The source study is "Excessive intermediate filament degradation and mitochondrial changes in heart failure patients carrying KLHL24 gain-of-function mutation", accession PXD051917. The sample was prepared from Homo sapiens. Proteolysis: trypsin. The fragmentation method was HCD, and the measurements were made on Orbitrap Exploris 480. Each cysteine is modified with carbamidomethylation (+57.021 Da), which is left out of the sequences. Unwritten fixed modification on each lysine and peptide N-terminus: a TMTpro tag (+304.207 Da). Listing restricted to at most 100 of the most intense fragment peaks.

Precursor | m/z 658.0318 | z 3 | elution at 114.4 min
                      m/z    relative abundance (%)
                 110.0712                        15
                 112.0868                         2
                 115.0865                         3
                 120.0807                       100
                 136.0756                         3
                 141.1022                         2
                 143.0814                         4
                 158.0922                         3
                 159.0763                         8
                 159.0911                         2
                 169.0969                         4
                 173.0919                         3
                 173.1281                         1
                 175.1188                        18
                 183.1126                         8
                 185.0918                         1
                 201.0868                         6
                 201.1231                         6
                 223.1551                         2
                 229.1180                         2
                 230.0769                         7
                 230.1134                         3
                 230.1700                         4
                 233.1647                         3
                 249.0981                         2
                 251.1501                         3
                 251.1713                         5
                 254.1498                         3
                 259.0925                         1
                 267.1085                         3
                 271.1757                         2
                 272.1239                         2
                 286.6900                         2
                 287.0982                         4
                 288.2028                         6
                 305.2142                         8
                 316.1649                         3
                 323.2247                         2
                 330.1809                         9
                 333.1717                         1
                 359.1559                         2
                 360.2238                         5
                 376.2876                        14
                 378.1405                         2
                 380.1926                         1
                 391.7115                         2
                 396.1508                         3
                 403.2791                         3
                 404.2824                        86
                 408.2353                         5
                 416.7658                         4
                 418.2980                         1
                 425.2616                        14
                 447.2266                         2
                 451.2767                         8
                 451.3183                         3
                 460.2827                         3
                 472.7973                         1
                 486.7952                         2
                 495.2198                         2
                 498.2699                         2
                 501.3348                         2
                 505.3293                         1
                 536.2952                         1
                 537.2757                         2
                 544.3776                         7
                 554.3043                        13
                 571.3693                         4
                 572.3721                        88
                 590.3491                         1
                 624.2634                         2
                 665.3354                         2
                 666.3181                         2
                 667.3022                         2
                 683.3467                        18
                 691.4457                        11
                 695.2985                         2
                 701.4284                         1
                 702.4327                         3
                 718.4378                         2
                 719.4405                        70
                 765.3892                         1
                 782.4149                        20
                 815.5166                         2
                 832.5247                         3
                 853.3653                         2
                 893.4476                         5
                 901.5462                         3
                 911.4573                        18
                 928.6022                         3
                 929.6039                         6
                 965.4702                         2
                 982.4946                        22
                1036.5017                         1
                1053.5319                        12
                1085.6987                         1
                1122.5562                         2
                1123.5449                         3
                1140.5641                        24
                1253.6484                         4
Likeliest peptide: VPAFLSAAEVEEHLR, probability 0.99
Chemical formula: C83[13C]7H143N21[15N]2O26 | Monoisotopic mass: 1971.0750 Da | Precursor mass error: -0.7 ppm | Intensity explained: 87% | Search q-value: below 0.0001 | Species: Homo sapiens | Measured neutral mass: 1971.074 Da | Order not fixed by the main ion series: none
Peak assignments: imm(F) (120.08), b3+ (572.37), b1+ (404.28), b4+ (719.44), y10+ (1140.56), y8+ (982.49), y6+ (782.41), y7+ (911.46), y5+ (683.35), y1+ (175.12), imm(H) (110.07), a1+ (376.29), y3+ (425.26), y4+ (554.30), y9+ (1053.53), a4+ (691.45), internal-LS-H2O (183.11), whole tag (305.21), internal-SA (159.08), a3+ (544.38), y2+ (288.20), internal-AE (201.09), internal-LS (201.12), y3-NH3+ (408.24), y7-H2O+ (893.45), internal-PA (169.10), y11+ (1253.65), internal-AA (143.08), b6-H2O+ (901.55), internal-EH (267.11), internal-SAA (230.11), b5+ (832.52), internal-AA-CO (115.09), internal-PAF (316.16), internal-HL (251.15), internal-AE-CO (173.09), y1-NH3+ (158.09), y10-NH3+ (1123.54), internal-EEH (396.15), internal-AAE (272.12), y5-H2O+ (665.34), internal-EH-H2O (249.10), b2+ (501.33), internal-SAAE (359.16), internal-EEH-H2O (378.14), y8-NH3+ (965.47), imm(R-NH3) (112.09), y7-H2O++ (447.23), y4-NH3+ (537.28), internal-HL-CO (223.16), y6++ (391.71), y10-H2O+ (1122.56), internal-EV (229.12), y5-NH3+ (666.32), y2-NH3+ (271.18), internal-PA-CO (141.10), internal-VEEH (495.22), b4-H2O+ (701.43), y6-NH3+ (765.39), internal-LS-CO (173.13), y9-NH3+ (1036.50), internal-EHL (380.19), internal-EE (259.09), y4-H2O+ (536.30), y5-H2O++ (333.17)